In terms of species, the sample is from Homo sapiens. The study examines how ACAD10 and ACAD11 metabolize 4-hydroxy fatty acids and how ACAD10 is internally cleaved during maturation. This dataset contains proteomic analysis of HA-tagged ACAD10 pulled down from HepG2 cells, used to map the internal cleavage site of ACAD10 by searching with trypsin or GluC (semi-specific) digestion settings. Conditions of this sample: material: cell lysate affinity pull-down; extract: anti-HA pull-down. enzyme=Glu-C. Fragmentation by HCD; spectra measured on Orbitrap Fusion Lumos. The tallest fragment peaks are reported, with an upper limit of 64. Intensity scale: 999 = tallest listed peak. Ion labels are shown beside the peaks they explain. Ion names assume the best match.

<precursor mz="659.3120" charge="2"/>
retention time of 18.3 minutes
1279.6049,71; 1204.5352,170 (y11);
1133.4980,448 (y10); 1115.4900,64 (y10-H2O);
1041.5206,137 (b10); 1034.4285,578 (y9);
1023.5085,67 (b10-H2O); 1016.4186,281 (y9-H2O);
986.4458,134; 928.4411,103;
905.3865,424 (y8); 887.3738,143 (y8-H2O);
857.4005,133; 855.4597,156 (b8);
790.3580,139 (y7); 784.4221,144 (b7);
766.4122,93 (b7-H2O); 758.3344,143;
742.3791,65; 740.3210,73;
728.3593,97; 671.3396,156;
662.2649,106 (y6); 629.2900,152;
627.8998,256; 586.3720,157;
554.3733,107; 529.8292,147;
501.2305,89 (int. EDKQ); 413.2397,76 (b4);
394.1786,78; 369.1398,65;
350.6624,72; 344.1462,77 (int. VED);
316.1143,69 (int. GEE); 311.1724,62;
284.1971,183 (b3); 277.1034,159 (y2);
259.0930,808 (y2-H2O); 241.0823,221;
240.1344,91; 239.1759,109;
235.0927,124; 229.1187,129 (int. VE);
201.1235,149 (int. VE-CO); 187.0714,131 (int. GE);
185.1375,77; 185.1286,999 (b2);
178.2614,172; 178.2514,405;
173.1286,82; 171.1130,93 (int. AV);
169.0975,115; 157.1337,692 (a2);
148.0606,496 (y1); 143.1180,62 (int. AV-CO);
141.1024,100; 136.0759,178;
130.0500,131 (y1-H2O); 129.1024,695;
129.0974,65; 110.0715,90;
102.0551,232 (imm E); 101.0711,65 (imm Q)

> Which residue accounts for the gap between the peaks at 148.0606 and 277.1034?
A gap of 129.0428 fits glutamate (E), residue mass 129.0426.

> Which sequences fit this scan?
1. LAVEDKQAGEEE | 99%

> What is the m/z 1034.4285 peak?
m/z 1034.4285 is assigned as y9, that is, the last 9 residues (EDKQAGEEE), charge 1+.